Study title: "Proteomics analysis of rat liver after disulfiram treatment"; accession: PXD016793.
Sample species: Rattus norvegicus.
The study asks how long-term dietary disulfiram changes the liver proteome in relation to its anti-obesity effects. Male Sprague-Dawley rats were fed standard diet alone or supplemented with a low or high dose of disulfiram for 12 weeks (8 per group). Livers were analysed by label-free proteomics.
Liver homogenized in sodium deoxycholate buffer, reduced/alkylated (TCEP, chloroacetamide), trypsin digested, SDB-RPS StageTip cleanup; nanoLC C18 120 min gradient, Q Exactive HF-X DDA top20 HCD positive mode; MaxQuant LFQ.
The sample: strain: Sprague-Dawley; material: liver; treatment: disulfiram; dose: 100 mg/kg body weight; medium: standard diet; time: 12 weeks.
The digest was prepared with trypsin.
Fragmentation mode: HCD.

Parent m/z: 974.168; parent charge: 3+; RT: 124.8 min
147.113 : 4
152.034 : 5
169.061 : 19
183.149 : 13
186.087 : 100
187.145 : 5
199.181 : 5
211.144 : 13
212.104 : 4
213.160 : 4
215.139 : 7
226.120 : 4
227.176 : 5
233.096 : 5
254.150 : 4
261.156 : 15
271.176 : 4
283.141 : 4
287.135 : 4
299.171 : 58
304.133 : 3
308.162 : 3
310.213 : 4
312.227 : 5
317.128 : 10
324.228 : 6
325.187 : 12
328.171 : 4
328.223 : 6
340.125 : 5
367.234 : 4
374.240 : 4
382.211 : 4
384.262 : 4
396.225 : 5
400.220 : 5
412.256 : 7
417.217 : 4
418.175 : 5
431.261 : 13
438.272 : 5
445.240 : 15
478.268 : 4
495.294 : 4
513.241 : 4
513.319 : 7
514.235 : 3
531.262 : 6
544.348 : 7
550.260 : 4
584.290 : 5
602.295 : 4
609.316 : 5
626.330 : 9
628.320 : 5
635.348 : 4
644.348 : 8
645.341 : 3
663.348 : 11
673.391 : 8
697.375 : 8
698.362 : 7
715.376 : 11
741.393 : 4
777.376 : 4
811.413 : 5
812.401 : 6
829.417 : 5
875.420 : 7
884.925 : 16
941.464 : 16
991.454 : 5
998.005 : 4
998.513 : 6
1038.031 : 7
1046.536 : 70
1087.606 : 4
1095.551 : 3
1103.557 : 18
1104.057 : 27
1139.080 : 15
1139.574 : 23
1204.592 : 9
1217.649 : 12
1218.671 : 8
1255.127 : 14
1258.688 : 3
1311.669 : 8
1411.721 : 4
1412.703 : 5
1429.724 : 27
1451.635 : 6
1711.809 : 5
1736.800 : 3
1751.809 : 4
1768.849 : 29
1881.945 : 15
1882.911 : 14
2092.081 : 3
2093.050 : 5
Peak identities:
y1	147.113
y2	261.156
y3	374.240
y4	431.261
y5	544.348
y6	673.391
y11	1217.649
y11++	609.316
y13	1429.724
y17	1711.809
y18	1768.849
y18++	884.925
y19	1881.945
y19++	941.464
y20++	998.005
y21	2092.081
y21++	1046.536
y22++	1103.557
y23++	1139.080
y24++	1204.592
y25++	1255.127
y26++	1311.669
b2	186.087
b3	299.171
b4	412.256
b6	644.348
b7	715.376
b8	829.417
y9-NH3	998.513
y13-H2O	1411.721
y13-NH3	1412.703
y18-NH3	1751.809
y21-NH3++	1038.031
b2-NH3	169.061
b5-H2O	495.294
b6-H2O	626.330
b7-H2O	697.375
b7-NH3	698.362
b8-H2O	811.413
b8-NH3	812.401
a3	271.176
a4	384.262
internal PI-CO	183.149
internal LT-CO	187.145
internal IL-CO	199.181
internal PI	211.144
internal NP	212.104
internal LT	215.139
internal GAP	226.120
internal IL	227.176
internal TM	233.096
internal ANP	283.141
internal TMA	304.133
internal ILT-H2O	310.213
internal MAN	317.128
internal PII	324.228
internal NPI	325.187
internal ILT	328.223
internal ANPI	396.225
internal LTMA	417.217
internal TMAN	418.175
internal NPII	438.272
internal PIIGN[Ammonia-loss]	478.268
y22++ 13C	1104.057
y23++ 13C	1139.574
Candidate peptides:
1. GQILTMANPIIGN[Ammonia-loss]GGAPDTTARDELGLNK (0.70)
2. something else (0.30)